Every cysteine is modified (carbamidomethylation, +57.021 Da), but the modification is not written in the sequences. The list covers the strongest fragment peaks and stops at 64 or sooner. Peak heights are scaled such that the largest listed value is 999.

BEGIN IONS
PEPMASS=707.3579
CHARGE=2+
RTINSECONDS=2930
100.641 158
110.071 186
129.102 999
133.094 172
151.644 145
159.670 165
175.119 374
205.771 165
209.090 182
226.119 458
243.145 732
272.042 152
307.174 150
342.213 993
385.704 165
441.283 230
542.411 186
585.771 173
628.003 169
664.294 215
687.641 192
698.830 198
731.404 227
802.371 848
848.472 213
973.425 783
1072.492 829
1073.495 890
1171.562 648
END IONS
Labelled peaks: {"175.12": "y1 +R", "802.37": "y6", "973.43": "y8 +GN", "1072.49": "y9 +V", "1171.56": "y10 +V", "243.15": "b2 +NK", "342.21": "b3 +V", "441.28": "b4 +V", "226.12": "b2-17", "1073.50": "y9 isotope"}
Rank 1: NKVVGNPCPICR
How sure: 90%
Chemical formula: C58H100N20O17S2 | Monoisotopic mass: 1412.7017 Da | Bond coverage: 5 of 11 | Species: Homo sapiens | Order not fixed by the main ion series: N1-K2, G5-N6, P7-C11

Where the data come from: Species in the dataset: Homo sapiens and Mus musculus. enzyme=trypsin. Instrument of acquisition: Q Exactive.